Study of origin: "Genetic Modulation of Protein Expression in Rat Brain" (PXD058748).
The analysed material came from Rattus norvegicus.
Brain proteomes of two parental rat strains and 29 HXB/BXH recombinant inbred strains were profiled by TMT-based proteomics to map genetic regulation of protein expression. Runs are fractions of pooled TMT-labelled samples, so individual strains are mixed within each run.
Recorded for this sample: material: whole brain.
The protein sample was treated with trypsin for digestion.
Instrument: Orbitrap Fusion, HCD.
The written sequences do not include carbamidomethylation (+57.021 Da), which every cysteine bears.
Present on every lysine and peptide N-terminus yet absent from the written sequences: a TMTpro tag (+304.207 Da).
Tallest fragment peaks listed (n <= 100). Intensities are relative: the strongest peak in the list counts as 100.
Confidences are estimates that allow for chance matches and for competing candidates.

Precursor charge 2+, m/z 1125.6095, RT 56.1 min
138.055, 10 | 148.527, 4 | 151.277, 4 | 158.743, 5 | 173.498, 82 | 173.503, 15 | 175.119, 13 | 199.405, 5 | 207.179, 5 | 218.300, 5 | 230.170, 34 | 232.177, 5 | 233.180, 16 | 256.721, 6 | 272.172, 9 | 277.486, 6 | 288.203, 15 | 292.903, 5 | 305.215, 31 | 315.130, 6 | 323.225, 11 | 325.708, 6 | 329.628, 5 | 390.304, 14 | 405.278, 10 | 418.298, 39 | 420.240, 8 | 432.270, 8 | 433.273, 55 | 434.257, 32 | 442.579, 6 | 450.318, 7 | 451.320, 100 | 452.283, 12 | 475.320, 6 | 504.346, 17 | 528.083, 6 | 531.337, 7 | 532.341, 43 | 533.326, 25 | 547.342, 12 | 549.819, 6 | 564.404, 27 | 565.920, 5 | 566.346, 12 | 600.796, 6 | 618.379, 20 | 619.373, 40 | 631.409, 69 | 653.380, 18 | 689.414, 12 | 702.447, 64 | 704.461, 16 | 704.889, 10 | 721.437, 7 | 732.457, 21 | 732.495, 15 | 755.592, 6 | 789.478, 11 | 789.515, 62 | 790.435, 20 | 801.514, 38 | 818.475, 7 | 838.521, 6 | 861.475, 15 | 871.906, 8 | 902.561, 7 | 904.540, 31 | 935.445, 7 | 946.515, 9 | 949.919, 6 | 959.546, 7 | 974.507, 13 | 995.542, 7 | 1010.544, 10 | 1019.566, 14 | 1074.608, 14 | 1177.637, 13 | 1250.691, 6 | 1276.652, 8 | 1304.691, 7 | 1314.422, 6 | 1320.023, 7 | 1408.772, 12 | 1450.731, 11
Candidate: ELAAQEGLCIAHSDK
Posterior probability: 0.99
Modifications: only the fixed ones; Precursor mass error: +3.3 ppm; Explained intensity: 21%; Bonds covered: 11 of 14; From protein: Metabotropic glutamate receptor 1 (Grm1, P23385); Position in protein: 246-260; Measured neutral mass: 2249.204 Da; Residues the ladder does not order: Q5-E6, G7-C9
Peaks accounted for:
451.320 → y1+
566.346 → y2+
653.380 → y3+
790.435 → y4+
861.475 → y5+
1304.691 → y9+
434.257 → b1+
547.342 → b2+
618.379 → b3+
689.414 → b4+
946.515 → b6+
1276.652 → b9+
305.215 → intact tag